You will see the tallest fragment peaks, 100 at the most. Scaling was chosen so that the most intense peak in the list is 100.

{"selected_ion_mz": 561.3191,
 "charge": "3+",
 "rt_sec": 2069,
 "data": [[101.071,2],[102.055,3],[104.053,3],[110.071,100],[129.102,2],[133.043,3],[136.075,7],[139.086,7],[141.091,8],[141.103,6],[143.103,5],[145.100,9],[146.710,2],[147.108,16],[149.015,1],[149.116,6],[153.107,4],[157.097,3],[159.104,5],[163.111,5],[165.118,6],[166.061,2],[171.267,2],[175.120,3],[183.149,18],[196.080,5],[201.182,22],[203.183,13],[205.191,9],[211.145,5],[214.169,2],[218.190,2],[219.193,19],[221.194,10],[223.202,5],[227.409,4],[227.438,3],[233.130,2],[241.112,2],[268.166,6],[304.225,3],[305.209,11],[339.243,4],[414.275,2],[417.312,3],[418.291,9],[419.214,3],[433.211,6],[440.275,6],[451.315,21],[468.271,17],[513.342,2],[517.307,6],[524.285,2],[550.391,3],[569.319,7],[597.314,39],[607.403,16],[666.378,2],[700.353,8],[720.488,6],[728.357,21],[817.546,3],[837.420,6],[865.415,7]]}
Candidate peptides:
1. (itraq8)-YEMHPLGVK(itraq8) (prob. 0.99)
PTMs: an iTRAQ 8-plex tag on the N-terminus and an iTRAQ 8-plex tag on K9
Molecular formula: C63[13C]14H124N18[15N]2O19S
Calculated mass: 1680.9483 Da
Backbone bonds with an ion: 8 of 8
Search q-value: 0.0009
Measured neutral mass: 1680.935 Da
Order not fixed by the main ion series: none
Peak annotations: 451.32: y1; 550.39: y2; 607.40: y3; 720.49: y4; 817.55: y5; 468.27: b1; 597.31: b2; 728.36: b3; 865.42: b4; 433.21: b4(2+); 440.28: a1; 569.32: a2; 700.35: a3; 837.42: a4; 129.10: internal GV-CO; 157.10: internal GV; 183.15: internal PL-CO; 211.15: internal PL; 268.17: internal PLG; 102.06: Imm-E; 104.05: Imm-M; 110.07: Imm-H; 136.08: Imm-Y; 305.21: intact tag

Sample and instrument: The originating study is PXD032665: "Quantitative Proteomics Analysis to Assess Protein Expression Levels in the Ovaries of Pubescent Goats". Organism of origin: Capra hircus. Recorded for this sample: strain: Anhui white goat; material: ovary; itraq mix: prepubertal and pubertal ovaries. Proteins were cut into peptides with trypsin. These spectra were measured on Q Exactive HF.